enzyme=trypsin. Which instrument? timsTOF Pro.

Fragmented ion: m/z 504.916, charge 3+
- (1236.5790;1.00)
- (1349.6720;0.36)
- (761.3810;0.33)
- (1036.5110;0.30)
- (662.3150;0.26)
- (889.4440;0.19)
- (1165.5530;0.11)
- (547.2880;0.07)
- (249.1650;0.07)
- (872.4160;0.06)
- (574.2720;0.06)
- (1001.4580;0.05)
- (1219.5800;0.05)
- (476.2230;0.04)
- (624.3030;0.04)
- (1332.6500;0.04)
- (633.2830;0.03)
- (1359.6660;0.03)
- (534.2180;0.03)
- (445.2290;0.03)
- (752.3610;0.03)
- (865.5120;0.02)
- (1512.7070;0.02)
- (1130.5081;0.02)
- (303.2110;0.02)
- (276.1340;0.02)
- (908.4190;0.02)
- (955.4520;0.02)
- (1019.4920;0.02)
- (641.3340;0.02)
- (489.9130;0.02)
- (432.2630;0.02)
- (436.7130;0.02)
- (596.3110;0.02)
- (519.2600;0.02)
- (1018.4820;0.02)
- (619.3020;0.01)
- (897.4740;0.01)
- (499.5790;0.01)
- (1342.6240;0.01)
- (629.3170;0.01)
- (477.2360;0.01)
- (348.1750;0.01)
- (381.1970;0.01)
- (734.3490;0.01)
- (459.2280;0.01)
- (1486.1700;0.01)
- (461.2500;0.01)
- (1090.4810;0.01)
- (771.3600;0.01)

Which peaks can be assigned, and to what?
- y2, 303.21
- y3, 432.26
- y4, 547.29
- y5, 662.32
- y6, 761.38
- y6^2, 381.20
- y7, 889.44
- y7^2, 445.23
- y8, 1036.51
- y9, 1165.55
- y10, 1236.58
- y11, 1349.67
- b4, 477.24
- b5, 624.30
- b6, 752.36
- y7-17, 872.42
- y7-17^2, 436.71
- y8-18, 1018.48
- y8-17, 1019.49
- y9-18^2, 574.27
- y10-17, 1219.58
- y11-17, 1332.65
- b4-18, 459.23
- b6-18, 734.35
- a5, 596.31
- FQ internal, 276.13

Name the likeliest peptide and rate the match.
#1 YLAEFQVDDERK	99%

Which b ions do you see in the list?
b4, b5 and b6.